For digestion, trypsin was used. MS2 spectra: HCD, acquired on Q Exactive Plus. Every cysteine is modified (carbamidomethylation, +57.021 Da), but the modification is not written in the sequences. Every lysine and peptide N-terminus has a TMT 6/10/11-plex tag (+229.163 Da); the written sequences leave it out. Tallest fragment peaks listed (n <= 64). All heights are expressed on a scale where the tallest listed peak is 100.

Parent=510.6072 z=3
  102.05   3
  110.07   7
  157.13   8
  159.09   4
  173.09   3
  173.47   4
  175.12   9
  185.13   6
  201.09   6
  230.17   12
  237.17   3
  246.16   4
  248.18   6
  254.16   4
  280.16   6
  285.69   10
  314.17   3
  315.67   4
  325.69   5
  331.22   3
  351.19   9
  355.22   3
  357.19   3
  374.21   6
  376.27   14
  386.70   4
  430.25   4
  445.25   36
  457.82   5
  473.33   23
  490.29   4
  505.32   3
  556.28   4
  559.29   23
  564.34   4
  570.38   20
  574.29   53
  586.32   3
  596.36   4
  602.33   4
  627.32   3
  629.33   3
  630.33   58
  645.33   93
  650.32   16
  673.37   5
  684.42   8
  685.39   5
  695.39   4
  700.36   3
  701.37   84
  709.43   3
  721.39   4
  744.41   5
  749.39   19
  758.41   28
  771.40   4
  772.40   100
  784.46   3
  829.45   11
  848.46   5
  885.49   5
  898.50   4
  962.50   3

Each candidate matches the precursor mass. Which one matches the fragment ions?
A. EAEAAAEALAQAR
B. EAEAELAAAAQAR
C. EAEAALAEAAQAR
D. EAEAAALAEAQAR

D
Matched b and y ions stand at 11 for A, 7 for B, 11 for C and 14 for D.

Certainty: high, 99%
Peak identities:
| m/z | ion |
|---|---|
| 175.12 | y1 |
| 246.16 | y2 |
| 374.21 | y3 |
| 445.25 | y4 |
| 574.29 | y5 |
| 645.33 | y6 |
| 758.41 | y7 |
| 829.45 | y8 |
| 430.25 | b2 |
| 559.29 | b3 |
| 630.33 | b4 |
| 701.37 | b5 |
| 772.40 | b6 |
| 885.49 | b7 |
| 357.19 | y3-NH3 |
| 556.28 | y5-H2O |
| 627.32 | y6-H2O |
| 331.22 | a1 |
| 602.33 | a4 |
| 673.37 | a5 |
| 744.41 | a6 |
| 157.13 | internal-AL-CO |
| 173.09 | internal-AE-CO |
| 185.13 | internal-AL |
| 201.09 | internal-AE |
| 314.17 | internal-LAE |
| 102.05 | imm(E) |
| 230.17 | cleaved tag |